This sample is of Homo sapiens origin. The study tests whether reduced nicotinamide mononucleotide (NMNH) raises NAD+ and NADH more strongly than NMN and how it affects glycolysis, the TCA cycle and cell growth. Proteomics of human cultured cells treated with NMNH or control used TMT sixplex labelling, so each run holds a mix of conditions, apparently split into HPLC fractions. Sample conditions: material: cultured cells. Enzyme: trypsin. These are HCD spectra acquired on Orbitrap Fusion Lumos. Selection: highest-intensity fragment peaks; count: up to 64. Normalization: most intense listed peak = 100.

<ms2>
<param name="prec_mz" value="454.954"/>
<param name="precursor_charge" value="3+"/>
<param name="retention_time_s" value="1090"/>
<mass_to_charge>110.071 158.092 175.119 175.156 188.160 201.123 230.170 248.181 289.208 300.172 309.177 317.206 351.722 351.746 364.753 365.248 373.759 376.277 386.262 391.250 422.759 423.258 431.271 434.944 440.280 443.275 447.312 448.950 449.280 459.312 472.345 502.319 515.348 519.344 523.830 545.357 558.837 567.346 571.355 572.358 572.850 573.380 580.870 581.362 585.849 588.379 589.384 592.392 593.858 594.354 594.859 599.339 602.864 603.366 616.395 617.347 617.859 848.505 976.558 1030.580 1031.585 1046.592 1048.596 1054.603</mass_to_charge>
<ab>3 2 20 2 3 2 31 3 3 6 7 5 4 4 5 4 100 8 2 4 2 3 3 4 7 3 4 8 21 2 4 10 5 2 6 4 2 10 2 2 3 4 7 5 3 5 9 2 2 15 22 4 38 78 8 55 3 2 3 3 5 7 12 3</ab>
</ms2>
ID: none found
Observed mass: 1361.840 Da